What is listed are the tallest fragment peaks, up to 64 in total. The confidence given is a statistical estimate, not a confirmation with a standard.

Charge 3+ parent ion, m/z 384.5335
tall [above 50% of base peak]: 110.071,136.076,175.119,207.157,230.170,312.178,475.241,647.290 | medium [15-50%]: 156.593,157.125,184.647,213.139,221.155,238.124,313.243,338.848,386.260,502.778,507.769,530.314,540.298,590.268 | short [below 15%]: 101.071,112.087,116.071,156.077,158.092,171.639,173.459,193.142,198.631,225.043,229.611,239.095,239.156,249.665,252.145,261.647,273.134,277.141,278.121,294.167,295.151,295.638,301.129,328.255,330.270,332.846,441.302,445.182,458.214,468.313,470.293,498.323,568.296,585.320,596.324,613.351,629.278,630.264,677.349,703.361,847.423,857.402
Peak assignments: 175.119 [y1 +R] | 312.178 [y2 +H] | 156.593 [y2++] | 475.241 [y3 +Y] | 238.124 [y3++] | 590.268 [y4 +D] | 295.638 [y4++] | 647.290 [y5 +G] | 502.778 [y6++ +K(+229.16)] | 677.349 [b4] | 158.092 [y1-NH3] | 294.167 [y2-H2O] | 295.151 [y2-NH3] | 458.214 [y3-NH3] | 229.611 [y3-NH3++] | 629.278 [y5-H2O] | 630.264 [y5-NH3] | 441.302 [b2-CH4SO] | 498.323 [b3-CH4SO] | 613.351 [b4-CH4SO] | 273.134 [int(YH-CO)] | 301.129 [int(YH)] | 530.314 [int(K(+229.16)GD)] | 110.071 [imm(H)] | 112.087 [imm(R-NH3)] | 136.076 [imm(Y)] | 230.170 [whole tag]
Best hit: M(+15.99)K(+229.16)GDYHR [secure, 99%]
Mods: oxidation on M1 and a TMT 6/10/11-plex tag on K2
Precursor error: +2.6 ppm
Backbone bonds with an ion: 6 of 6
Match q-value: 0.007
Order not fixed by the main ion series: none

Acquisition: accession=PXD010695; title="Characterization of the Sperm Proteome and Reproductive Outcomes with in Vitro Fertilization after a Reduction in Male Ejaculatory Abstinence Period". Sample from Homo sapiens. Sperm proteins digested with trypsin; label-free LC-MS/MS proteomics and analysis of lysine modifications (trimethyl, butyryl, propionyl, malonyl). Experimental condition: material: sperm from semen; clinical group: normal. Proteolysis was carried out with trypsin. Fragmentation by HCD; spectra measured on Orbitrap Fusion.